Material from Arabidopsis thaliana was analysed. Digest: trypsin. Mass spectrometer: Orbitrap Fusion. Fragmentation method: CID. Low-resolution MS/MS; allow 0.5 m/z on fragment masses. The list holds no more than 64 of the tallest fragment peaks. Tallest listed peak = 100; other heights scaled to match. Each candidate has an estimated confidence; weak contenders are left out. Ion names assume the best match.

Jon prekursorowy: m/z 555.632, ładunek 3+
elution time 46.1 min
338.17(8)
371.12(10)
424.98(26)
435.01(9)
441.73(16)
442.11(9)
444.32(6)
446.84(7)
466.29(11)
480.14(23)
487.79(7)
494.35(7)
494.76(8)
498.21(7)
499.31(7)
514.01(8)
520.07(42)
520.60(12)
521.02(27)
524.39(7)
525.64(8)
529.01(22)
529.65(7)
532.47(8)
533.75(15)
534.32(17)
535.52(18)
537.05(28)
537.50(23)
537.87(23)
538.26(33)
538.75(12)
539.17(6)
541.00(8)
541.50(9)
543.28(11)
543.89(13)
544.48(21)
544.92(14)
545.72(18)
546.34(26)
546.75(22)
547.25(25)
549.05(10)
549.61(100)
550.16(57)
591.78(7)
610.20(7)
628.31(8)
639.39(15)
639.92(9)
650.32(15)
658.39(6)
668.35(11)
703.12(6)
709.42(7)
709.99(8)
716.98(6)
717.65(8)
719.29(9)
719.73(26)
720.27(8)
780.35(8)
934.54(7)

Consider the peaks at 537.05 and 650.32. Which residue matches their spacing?
With a residue mass of 113.08, leucine or isoleucine (L/I) matches the gap of 113.27.

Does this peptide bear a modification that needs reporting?
Yes. On the peptide: carbamidomethylation on C3.

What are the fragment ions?
338.17 y2; 466.29 y3; 537.05 y4; 650.32 y5; 446.84 y7++; 639.39 y11++; 719.73 y12++; 480.14 y12+++; 371.12 b3-NH3; 628.31 b6-NH3; 549.61 parent-H2O+++

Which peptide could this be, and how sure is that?
1. QVC[Carbamidomethyl]GSLKLELAQYR, probability 99%

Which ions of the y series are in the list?
y2, y3, y4, y5, y7, y11 and y12.

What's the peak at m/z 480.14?
m/z 480.14 corresponds to y12+++, i.e. the last 12 residues (CGSLKLELAQYR), charge 3+.

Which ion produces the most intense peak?
Peak m/z 549.61 -> parent-H2O+++: the whole peptide after loss of water.

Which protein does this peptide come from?
ATP synthase subunit alpha, mitochondrial (ATPA, P92549), residues 388 to 401.